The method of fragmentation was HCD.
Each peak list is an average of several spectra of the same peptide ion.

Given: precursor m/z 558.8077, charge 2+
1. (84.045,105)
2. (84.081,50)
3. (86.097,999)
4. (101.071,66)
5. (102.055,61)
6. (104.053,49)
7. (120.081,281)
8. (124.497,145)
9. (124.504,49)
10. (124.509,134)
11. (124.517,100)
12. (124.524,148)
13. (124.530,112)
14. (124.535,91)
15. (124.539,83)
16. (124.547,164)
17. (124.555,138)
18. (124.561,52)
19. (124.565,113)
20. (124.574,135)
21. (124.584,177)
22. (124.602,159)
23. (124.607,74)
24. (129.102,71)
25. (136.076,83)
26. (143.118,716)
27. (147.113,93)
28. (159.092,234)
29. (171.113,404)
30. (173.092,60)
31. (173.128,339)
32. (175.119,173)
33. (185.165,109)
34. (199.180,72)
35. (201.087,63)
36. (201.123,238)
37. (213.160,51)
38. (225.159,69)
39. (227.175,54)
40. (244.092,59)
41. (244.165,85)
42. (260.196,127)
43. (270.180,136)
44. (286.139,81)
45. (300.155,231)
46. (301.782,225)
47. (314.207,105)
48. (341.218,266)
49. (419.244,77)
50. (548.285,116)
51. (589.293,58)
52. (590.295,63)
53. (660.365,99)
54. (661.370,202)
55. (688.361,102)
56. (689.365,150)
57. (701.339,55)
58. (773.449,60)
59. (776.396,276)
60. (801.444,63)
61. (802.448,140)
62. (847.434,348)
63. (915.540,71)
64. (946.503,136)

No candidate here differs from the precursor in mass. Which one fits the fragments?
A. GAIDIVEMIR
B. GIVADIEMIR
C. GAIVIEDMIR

The answer is B. For the b and y ions, the match counts are 3 for A, 10 for B and 4 for C.

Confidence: confident
Fragment assignments: 175.12 = y1, 419.24 = y3, 548.29 = y4, 661.37 = y5, 776.40 = y6, 847.43 = y7, 946.50 = y8, 171.11 = b2, 270.18 = b3, 341.22 = b4, 143.12 = a2, 185.17 = internal IV-28, 213.16 = internal IV, 286.14 = internal VAD, 300.16 = internal ADI, 84.05 = imm E-18, 86.10 = imm L/I, 102.06 = imm E, 104.05 = imm M